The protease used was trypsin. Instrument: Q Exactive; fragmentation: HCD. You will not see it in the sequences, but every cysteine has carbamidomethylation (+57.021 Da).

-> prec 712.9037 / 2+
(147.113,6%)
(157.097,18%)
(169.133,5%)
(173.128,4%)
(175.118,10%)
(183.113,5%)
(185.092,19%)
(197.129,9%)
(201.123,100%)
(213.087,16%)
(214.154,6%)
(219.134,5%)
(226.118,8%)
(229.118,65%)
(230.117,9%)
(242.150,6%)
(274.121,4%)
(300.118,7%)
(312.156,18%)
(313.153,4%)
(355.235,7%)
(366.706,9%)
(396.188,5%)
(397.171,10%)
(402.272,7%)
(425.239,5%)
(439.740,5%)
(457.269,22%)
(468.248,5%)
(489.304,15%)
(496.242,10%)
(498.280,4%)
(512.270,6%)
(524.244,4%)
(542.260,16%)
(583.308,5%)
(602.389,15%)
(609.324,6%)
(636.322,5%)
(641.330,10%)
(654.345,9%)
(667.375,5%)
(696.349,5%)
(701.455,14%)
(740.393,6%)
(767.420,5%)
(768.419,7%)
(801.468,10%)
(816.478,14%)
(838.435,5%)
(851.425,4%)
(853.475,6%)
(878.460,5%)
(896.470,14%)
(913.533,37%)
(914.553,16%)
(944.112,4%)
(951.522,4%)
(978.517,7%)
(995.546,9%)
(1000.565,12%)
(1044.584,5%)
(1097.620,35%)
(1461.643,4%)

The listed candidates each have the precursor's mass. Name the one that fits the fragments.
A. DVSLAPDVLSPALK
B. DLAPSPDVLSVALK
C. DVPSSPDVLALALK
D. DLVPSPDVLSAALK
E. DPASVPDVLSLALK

D; DLVPSPDVLSAALK.

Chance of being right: 0.99
Peak identities: {"y_1": 147.113, "internal PS-CO": 157.097, "internal VP-CO": 169.133, "internal PS": 185.092, "internal VP": 197.129, "a_2": 201.123, "internal PD": 213.087, "b_2": 229.118, "internal SPD": 300.118, "internal PDV": 312.156, "internal PSPD": 397.171, "y_4": 402.272, "b_4": 425.239, "y_9 2+": 457.269, "y_5": 489.304, "internal PSPDV": 496.242, "b_5": 512.270, "internal PDVLSA": 583.308, "y_6": 602.389, "b_6": 609.324, "y_7": 701.455, "y_8": 816.478, "y_9": 913.533, "y_10": 1000.565, "y_11": 1097.620}